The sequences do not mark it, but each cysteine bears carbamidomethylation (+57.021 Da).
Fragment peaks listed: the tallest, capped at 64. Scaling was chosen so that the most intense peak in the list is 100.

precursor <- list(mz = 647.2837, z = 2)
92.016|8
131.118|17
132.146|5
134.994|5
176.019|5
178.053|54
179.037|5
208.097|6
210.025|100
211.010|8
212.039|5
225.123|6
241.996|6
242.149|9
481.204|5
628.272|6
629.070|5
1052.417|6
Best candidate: IQTCYFCSSK (0.90)
PTMs: only the fixed ones; Molecular formula: C55H84N14O18S2; Error: -0.1 ppm; Intensity explained: 12%; Bond coverage: 3 of 9; Taxon: Drosophila melanogaster; Residues whose order the peaks leave open: I1-Q2, T3-Y5, C7-K10
Fragment matches:
92.016|8 <unassigned>
131.118|17 <unassigned>
132.146|5 <unassigned>
134.994|5 <unassigned>
176.019|5 <unassigned>
178.053|54 <unassigned>
179.037|5 <unassigned>
208.097|6 <unassigned>
210.025|100 <unassigned>
211.010|8 <unassigned>
212.039|5 <unassigned>
225.123|6 <b2-NH3>
241.996|6 <unassigned>
242.149|9 <b2>
481.204|5 <y4>
628.272|6 <y5>
629.070|5 <unassigned>
1052.417|6 <y8>

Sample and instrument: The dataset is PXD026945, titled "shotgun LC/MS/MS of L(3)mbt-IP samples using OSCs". This one is from Drosophila melanogaster. Anti-L(3)mbt immunoprecipitation from nuclear extracts with cross-linked beads, TCA/acetone precipitation, PTS-buffer tryptic digestion, C18 desalting; nanoLC C18 (150 min gradient), Q Exactive Plus positive mode, top-10 DDA HCD. Experimental condition: strain: ovarian somatic cells (OSC); material: nuclear extract; medium: Shields and Sang M3 insect medium with fly extract and FBS; extract: anti-L(3)mbt immunoprecipitate. The proteins were cleaved with trypsin. The spectra come from Q Exactive Plus, and fragmentation was by HCD.